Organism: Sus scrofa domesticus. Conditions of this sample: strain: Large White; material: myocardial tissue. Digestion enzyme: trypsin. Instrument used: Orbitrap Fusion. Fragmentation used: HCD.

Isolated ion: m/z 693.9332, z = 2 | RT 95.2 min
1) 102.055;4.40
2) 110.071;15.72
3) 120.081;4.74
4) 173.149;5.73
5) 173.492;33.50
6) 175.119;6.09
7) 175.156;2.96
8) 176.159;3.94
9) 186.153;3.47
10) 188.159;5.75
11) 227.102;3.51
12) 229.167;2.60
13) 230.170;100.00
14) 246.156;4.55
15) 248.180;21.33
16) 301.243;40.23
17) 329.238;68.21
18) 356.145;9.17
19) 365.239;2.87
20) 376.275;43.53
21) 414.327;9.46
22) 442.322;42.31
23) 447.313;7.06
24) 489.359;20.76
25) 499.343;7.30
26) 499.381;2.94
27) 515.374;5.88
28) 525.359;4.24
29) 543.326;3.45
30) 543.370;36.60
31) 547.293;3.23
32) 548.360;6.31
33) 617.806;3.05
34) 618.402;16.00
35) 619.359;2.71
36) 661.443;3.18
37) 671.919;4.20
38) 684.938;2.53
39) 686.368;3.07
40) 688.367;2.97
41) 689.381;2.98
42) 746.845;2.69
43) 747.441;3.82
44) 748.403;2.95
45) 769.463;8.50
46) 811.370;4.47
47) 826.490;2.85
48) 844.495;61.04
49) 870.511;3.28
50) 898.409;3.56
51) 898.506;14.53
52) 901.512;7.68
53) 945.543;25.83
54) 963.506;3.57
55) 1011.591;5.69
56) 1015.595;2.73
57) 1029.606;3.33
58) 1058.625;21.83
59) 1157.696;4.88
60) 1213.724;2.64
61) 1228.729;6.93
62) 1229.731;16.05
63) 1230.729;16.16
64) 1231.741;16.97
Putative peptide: [TMT6plex]-VITPEEIK[TMT6plex], confident, 99%
Modified residues: a TMT 6/10/11-plex tag on the N-terminus and a TMT 6/10/11-plex tag on K8
Formula: C58[13C]8H113N11[15N]2O18
Backbone bonds with an ion: 7 of 7
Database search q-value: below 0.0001
Observed mass: 1385.852 Da
Stretches of unproven order: none
Matched peaks:
1) 102.055;4.40 imm. E
2) 110.071;15.72 ?
3) 120.081;4.74 ?
4) 173.149;5.73 ?
5) 173.492;33.50 ?
6) 175.119;6.09 ?
7) 175.156;2.96 ?
8) 176.159;3.94 ?
9) 186.153;3.47 ?
10) 188.159;5.75 ?
11) 227.102;3.51 internal PE
12) 229.167;2.60 ?
13) 230.170;100.00 tag ion
14) 246.156;4.55 ?
15) 248.180;21.33 ?
16) 301.243;40.23 a1
17) 329.238;68.21 b1
18) 356.145;9.17 internal PEE
19) 365.239;2.87 ?
20) 376.275;43.53 y1
21) 414.327;9.46 a2
22) 442.322;42.31 b2
23) 447.313;7.06 ?
24) 489.359;20.76 y2
25) 499.343;7.30 ?
26) 499.381;2.94 ?
27) 515.374;5.88 a3
28) 525.359;4.24 b3-H2O
29) 543.326;3.45 ?
30) 543.370;36.60 b3
31) 547.293;3.23 ?
32) 548.360;6.31 ?
33) 617.806;3.05 ?
34) 618.402;16.00 y3
35) 619.359;2.71 ?
36) 661.443;3.18 ?
37) 671.919;4.20 ?
38) 684.938;2.53 ?
39) 686.368;3.07 ?
40) 688.367;2.97 ?
41) 689.381;2.98 ?
42) 746.845;2.69 ?
43) 747.441;3.82 y4
44) 748.403;2.95 ?
45) 769.463;8.50 b5
46) 811.370;4.47 ?
47) 826.490;2.85 y5-H2O
48) 844.495;61.04 y5
49) 870.511;3.28 a6
50) 898.409;3.56 ?
51) 898.506;14.53 b6
52) 901.512;7.68 ?
53) 945.543;25.83 y6
54) 963.506;3.57 ?
55) 1011.591;5.69 b7
56) 1015.595;2.73 ?
57) 1029.606;3.33 ?
58) 1058.625;21.83 y7
59) 1157.696;4.88 ?
60) 1213.724;2.64 ?
61) 1228.729;6.93 ?
62) 1229.731;16.05 ?
63) 1230.729;16.16 ?
64) 1231.741;16.97 ?